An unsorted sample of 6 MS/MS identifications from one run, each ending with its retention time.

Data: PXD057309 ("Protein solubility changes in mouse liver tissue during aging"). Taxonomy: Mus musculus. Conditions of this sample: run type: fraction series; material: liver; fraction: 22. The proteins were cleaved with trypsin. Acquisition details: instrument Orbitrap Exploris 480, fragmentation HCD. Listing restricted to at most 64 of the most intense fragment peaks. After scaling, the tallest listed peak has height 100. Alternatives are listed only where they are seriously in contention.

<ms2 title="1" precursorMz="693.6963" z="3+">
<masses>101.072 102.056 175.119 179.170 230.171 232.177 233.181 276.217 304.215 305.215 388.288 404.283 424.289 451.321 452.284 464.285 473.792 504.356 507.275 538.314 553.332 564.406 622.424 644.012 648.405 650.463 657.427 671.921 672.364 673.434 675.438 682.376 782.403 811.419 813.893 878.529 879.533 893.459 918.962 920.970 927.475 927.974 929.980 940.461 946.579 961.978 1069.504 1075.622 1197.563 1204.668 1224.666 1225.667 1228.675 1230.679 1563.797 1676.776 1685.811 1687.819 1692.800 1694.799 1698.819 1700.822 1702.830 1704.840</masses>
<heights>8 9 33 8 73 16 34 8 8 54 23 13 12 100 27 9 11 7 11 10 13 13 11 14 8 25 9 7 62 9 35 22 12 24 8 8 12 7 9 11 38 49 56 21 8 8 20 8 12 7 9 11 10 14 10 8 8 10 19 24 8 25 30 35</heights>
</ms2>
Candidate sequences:
1. [TMTpro]-FTEEEEQQM[Oxidation]K[TMTpro]R | 0.99
Ion assignments: Imm-Q = 101.072; Imm-E = 102.056; y1 = 175.119; y2++ = 304.215; tag ion = 305.215; a1 = 424.289; b1 = 452.284; b2 = 553.332; p-CH4SO+++ = 672.364; b3 = 682.376; b4 = 811.419; b5 = 940.461; y5-CH4SO = 946.579; b6 = 1069.504; y6-CH4SO = 1075.622; b7 = 1197.563; y7-CH4SO = 1204.668; y10-CH4SO = 1563.797
Eluted at 14.5 min

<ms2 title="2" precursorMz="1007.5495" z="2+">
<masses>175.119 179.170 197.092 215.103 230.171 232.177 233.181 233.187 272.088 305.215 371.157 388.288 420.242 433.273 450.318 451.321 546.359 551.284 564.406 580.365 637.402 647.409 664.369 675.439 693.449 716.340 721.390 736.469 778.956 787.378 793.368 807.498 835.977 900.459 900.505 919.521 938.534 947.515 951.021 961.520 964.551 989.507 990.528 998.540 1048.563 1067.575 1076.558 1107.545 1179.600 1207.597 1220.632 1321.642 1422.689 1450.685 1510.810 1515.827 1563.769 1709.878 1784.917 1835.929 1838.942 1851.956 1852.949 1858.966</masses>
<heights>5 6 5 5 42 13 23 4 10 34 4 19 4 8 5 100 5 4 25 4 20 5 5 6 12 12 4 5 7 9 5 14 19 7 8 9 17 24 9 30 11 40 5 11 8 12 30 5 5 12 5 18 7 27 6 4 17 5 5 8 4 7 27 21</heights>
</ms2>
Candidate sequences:
1. [Acetyl]-ATEGGGK[TMTpro]EMNEIK[TMTpro] | 0.99
Ion assignments: b2-H2O = 197.092; b2 = 215.103; tag ion = 305.215; y1 = 451.321; y2 = 564.406; y3-H2O = 675.439; y3 = 693.449; y8++ = 778.956; y4 = 807.498; y10++ = 835.977; y11++ = 900.505; a7 = 919.521; y5 = 938.534; b7 = 947.515; y12++ = 951.021; p-H2O++ = 998.540; a8 = 1048.563; y6 = 1067.575; b8 = 1076.558; a9 = 1179.600; b9 = 1207.597; b10 = 1321.642; a11 = 1422.689; b11 = 1450.685; b12 = 1563.769
Eluted at 28.9 min

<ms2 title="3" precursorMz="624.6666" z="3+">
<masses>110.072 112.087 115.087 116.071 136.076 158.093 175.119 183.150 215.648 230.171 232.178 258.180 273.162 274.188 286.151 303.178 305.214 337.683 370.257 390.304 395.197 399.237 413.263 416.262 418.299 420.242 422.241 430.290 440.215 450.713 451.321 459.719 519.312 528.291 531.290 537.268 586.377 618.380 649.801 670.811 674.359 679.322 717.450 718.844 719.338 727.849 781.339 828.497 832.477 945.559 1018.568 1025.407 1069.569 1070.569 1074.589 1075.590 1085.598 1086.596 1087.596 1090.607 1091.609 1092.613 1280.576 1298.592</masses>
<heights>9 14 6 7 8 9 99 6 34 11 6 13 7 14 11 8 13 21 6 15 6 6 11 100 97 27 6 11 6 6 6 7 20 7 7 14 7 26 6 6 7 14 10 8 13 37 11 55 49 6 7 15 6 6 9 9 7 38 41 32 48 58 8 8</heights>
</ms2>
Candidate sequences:
1. [TMTpro]-LPPLNDEDEDVRR | 0.99
Ion assignments: Imm-R-NH3 = 112.087; y1-NH3 = 158.093; y1 = 175.119; y3++ = 215.648; y4++ = 273.162; tag ion = 305.214; y5++ = 337.683; a1 = 390.304; y6++ = 395.197; y3-NH3 = 413.263; b1 = 418.299; int. PPLN = 422.241; y3 = 430.290; int. PLND = 440.215; y7-H2O++ = 450.713; y7++ = 459.719; y4-NH3 = 528.291; int. PPLND = 537.268; y11-NH3++ = 670.811; y5 = 674.359; y11++ = 679.322; y12-H2O++ = 718.844; y12-NH3++ = 719.338; y12++ = 727.849
Further peaks fit a co-eluting peptide: [TMTpro]-DVVVDIQR/2 at m/z 624.37, with y2 = 303.178; y3 = 416.262; b2 = 519.312; y4 = 531.290; b3 = 618.380; b4 = 717.450; y7 = 828.497; b5 = 832.477; b6 = 945.559
Eluted at 30.6 min

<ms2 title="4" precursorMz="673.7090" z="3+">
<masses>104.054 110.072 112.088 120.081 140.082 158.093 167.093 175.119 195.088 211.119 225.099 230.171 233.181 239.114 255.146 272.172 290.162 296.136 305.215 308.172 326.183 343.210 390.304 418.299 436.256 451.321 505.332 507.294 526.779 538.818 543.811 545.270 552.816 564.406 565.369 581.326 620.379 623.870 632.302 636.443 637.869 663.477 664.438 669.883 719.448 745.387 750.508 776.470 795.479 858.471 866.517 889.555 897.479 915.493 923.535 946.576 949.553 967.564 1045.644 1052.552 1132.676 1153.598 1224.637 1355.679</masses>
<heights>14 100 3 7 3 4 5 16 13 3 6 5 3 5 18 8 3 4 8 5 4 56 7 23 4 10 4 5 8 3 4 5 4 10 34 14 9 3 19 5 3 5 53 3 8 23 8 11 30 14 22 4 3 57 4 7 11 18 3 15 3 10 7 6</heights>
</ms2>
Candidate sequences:
1. [TMTpro]-IFVMATHGLLSSDAPR | 0.99
Ion assignments: Imm-M = 104.054; Imm-H = 110.072; Imm-R-NH3 = 112.088; Imm-F = 120.081; y1-NH3 = 158.093; int. HG-CO = 167.093; y1 = 175.119; int. HG = 195.088; int. TH-CO = 211.119; int. TH = 239.114; y2-NH3 = 255.146; y2 = 272.172; int. THG = 296.136; tag ion = 305.215; int. HGL = 308.172; y3-NH3 = 326.183; y3 = 343.210; a1 = 390.304; b1 = 418.299; y10++ = 526.779; b7-H2O++ = 543.811; y5 = 545.270; b7++ = 552.816; b2 = 565.369; b8++ = 581.326; y6 = 632.302; a3 = 636.443; b9++ = 637.869; b3 = 664.438; y7 = 745.387; b4 = 795.479; y8 = 858.471; b5 = 866.517; y9-H2O = 897.479; y9 = 915.493; b6-H2O = 949.553; b6 = 967.564; y10 = 1052.552; y11 = 1153.598; y12 = 1224.637; y13 = 1355.679
Further peaks fit a co-eluting peptide: [TMTpro]-MALVGLGVSHSVLK[TMTpro]/3 at m/z 673.75, with y1 = 451.321; b2 = 507.294; y2 = 564.406; b3 = 620.379; y3 = 663.477; b4 = 719.448; y4 = 750.508; b5 = 776.470; b6 = 889.555; b7 = 946.576; b8 = 1045.644; b9 = 1132.676
Eluted at 70.7 min

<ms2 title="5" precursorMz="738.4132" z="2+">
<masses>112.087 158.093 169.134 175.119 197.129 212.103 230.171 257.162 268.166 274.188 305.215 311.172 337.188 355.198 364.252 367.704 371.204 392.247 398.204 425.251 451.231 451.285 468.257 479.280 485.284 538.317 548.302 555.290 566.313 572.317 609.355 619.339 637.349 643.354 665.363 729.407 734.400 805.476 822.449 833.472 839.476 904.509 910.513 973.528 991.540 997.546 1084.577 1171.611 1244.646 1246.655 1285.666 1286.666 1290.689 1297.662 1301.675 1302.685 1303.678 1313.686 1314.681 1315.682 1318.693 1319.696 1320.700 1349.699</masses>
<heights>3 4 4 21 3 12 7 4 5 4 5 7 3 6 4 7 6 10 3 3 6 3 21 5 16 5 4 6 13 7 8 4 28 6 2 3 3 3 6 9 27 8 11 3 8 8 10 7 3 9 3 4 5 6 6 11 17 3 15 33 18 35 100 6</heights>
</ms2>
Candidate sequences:
1. [TMTpro]-SSSAPVASPNVR | 0.99
Ion assignments: Imm-R-NH3 = 112.087; y1-NH3 = 158.093; int. PV-CO = 169.134; y1 = 175.119; int. PV = 197.129; int. PN = 212.103; y2-NH3 = 257.162; int. APV = 268.166; y2 = 274.188; tag ion = 305.215; int. PNV = 311.172; int. SAPV = 355.198; a1 = 364.252; y3-NH3 = 371.204; b1 = 392.247; int. SPNV = 398.204; a2 = 451.285; y4-NH3 = 468.257; b2 = 479.280; y4 = 485.284; a3 = 538.317; b3-H2O = 548.302; y5-NH3 = 555.290; b3 = 566.313; y5 = 572.317; a4 = 609.355; b4-H2O = 619.339; b4 = 637.349; y6 = 643.354; p-H2O++ = 729.407; b5 = 734.400; a6 = 805.476; y8-NH3 = 822.449; b6 = 833.472; y8 = 839.476; b7 = 904.509; y9 = 910.513; b8-H2O = 973.528; b8 = 991.540; y10 = 997.546; y11 = 1084.577
Eluted at 13.0 min

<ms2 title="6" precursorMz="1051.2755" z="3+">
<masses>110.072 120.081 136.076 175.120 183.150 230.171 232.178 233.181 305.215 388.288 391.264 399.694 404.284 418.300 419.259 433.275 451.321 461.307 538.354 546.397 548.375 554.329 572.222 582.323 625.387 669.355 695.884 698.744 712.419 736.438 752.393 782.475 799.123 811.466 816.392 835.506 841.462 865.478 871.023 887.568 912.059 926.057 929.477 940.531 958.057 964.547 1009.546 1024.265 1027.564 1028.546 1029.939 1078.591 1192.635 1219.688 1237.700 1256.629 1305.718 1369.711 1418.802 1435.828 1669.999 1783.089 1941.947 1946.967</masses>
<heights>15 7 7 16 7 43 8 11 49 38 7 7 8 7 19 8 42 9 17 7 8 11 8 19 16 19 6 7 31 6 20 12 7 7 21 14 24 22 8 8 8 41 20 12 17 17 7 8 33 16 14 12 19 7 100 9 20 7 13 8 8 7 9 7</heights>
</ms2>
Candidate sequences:
1. [TMTpro]-NYSM[Oxidation]IVNNLLK[TMTpro]PISVESSSK[TMTpro] | 0.99
Ion assignments: Imm-Y = 136.076; tag ion = 305.215; a1 = 391.264; b1 = 419.259; y1 = 451.321; y2 = 538.354; int. LK[TMTpro] = 546.397; a2 = 554.329; b2 = 582.323; y3 = 625.387; b3 = 669.355; y4 = 712.419; b4-CH4SO = 752.393; b4 = 816.392; y10++ = 835.506; y5 = 841.462; b5-CH4SO = 865.478; b5 = 929.477; y6 = 940.531; b11++ = 958.057; b6-CH4SO = 964.547; y7-H2O = 1009.546; y7 = 1027.564; b6 = 1028.546; p-CH4SO+++ = 1029.939; b7-CH4SO = 1078.591; b8-CH4SO = 1192.635; y9-H2O = 1219.688; y9 = 1237.700; b8 = 1256.629; b9-CH4SO = 1305.718; b9 = 1369.711; b10-CH4SO = 1418.802; y10 = 1669.999; y11 = 1783.089
Eluted at 83.2 min